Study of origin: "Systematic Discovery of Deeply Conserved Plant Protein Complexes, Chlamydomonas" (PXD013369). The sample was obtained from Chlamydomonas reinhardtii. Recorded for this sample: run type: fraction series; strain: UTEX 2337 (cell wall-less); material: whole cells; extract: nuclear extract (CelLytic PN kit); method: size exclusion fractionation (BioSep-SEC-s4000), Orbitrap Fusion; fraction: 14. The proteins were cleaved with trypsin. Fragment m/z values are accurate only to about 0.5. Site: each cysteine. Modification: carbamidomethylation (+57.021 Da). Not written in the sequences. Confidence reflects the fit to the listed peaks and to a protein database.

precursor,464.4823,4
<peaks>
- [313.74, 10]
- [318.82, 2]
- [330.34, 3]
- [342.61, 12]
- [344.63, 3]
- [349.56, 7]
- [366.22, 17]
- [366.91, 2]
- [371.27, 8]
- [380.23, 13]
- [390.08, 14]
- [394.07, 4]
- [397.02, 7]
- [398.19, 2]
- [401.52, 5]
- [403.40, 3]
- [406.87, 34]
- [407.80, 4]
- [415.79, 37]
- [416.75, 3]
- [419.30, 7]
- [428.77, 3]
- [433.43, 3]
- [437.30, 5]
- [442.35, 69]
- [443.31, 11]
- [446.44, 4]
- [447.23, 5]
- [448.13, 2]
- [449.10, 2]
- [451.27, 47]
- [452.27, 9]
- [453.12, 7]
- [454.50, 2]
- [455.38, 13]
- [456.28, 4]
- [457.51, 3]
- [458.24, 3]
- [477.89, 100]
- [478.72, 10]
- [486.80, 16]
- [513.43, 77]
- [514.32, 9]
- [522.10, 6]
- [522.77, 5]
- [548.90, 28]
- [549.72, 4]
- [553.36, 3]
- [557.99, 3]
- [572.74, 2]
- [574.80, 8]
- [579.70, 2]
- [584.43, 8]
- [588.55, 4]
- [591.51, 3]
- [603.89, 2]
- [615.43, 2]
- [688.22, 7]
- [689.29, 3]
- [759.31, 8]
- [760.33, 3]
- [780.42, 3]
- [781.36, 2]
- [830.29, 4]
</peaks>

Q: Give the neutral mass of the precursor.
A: (m/z − 1.00728) × 4 = 1853.900 Da.

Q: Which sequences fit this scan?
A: SNKDDGAAAAAAADPTRPR - confident

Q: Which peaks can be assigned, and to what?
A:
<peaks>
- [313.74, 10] y5(2+)
- [318.82, 2] unassigned
- [330.34, 3] unassigned
- [342.61, 12] y10(3+)
- [344.63, 3] unassigned
- [349.56, 7] unassigned
- [366.22, 17] y11(3+)
- [366.91, 2] unassigned
- [371.27, 8] y6(2+) or b8-H2O(2+)
- [380.23, 13] b8(2+)
- [390.08, 14] y12(3+)
- [394.07, 4] unassigned
- [397.02, 7] unassigned
- [398.19, 2] unassigned
- [401.52, 5] unassigned
- [403.40, 3] unassigned
- [406.87, 34] y7(2+) or b9-H2O(2+)
- [407.80, 4] unassigned
- [415.79, 37] b9(2+)
- [416.75, 3] unassigned
- [419.30, 7] unassigned
- [428.77, 3] unassigned
- [433.43, 3] unassigned
- [437.30, 5] unassigned
- [442.35, 69] y8(2+) or b10-H2O(2+)
- [443.31, 11] unassigned
- [446.44, 4] unassigned
- [447.23, 5] unassigned
- [448.13, 2] unassigned
- [449.10, 2] unassigned
- [451.27, 47] b10(2+)
- [452.27, 9] unassigned
- [453.12, 7] unassigned
- [454.50, 2] unassigned
- [455.38, 13] unassigned
- [456.28, 4] unassigned
- [457.51, 3] unassigned
- [458.24, 3] unassigned
- [477.89, 100] y9(2+)
- [478.72, 10] unassigned
- [486.80, 16] b11(2+)
- [513.43, 77] y10(2+)
- [514.32, 9] unassigned
- [522.10, 6] unassigned
- [522.77, 5] unassigned
- [548.90, 28] y11(2+) or b13-H2O(2+)
- [549.72, 4] unassigned
- [553.36, 3] unassigned
- [557.99, 3] unassigned
- [572.74, 2] unassigned
- [574.80, 8] unassigned
- [579.70, 2] unassigned
- [584.43, 8] y12(2+)
- [588.55, 4] unassigned
- [591.51, 3] unassigned
- [603.89, 2] unassigned
- [615.43, 2] unassigned
- [688.22, 7] b7
- [689.29, 3] b7 isotope
- [759.31, 8] b8
- [760.33, 3] b8 isotope
- [780.42, 3] unassigned
- [781.36, 2] unassigned
- [830.29, 4] b9
</peaks>

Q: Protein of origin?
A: Uncharacterized protein (CHLRE_17g721800v5, A0A2K3CQD9), residues 58 to 76.

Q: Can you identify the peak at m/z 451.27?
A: m/z 451.27 represents b10(2+), namely the first 10 residues (SNKDDGAAAA), charge 2+.

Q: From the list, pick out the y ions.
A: y5, y9, y10, y11 and y12.